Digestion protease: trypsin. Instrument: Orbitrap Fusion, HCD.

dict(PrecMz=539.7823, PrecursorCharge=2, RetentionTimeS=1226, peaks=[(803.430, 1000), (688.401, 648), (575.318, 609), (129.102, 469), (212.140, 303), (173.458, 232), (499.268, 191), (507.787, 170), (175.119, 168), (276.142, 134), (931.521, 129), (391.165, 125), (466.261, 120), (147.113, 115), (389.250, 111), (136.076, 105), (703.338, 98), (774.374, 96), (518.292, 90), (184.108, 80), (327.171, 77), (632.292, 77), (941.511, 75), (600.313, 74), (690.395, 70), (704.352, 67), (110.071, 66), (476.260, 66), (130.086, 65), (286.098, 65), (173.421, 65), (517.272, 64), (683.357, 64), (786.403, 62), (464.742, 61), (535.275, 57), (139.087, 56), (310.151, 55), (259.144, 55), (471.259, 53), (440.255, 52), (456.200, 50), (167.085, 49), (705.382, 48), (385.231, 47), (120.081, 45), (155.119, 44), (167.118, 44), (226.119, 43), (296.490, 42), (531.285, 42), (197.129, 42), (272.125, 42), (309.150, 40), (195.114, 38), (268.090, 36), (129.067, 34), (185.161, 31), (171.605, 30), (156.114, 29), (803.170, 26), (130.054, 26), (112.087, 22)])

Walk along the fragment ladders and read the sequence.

Taking the precursor at m/z 539.7823 with its charge of 2+, we get a neutral mass of 1077.550 Da.

y series, C-terminal residue first, counted from water plus a proton (19.018):
y1 175.119: +156.101 = R
y3 389.250: +214.131 = a gap that could be L/I + T
y4 518.292: +129.042 = E
y5 575.318: +57.026 = G
y6 688.401: +113.083 = L/I
y7 803.430: +115.029 = D
y8 931.521: +128.091 = K
From: last y ion; to: whole peptide (MH+); difference: 147.04 = M(+15.99)

b ions in order from the N-terminus, measured from a proton (1.007):
b2 276.142: +275.135 = a gap that could be F + Q, or K + M(+15.99)
b3 391.165: +115.023 = D

These steps get as far as M[+15.9949]KDLGE<214.131>R, leaving the gaps open. Any L could be I.

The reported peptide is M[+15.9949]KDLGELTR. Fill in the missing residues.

214.131 Da is LT, whose residues add up to 214.132.
The peptide's calculated mass is 1077.549 Da.

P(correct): 99%
Labelled peaks: 175.119 (y1); 389.250 (y3); 518.292 (y4); 575.318 (y5); 688.401 (y6); 803.430 (y7); 931.521 (y8); 466.261 (y8^2); 276.142 (b2); 391.165 (b3); 259.144 (y2-17); 786.403 (y7-17); 212.140 (b2-64); 507.787 (p-64^2); 112.087 (immonium R-17)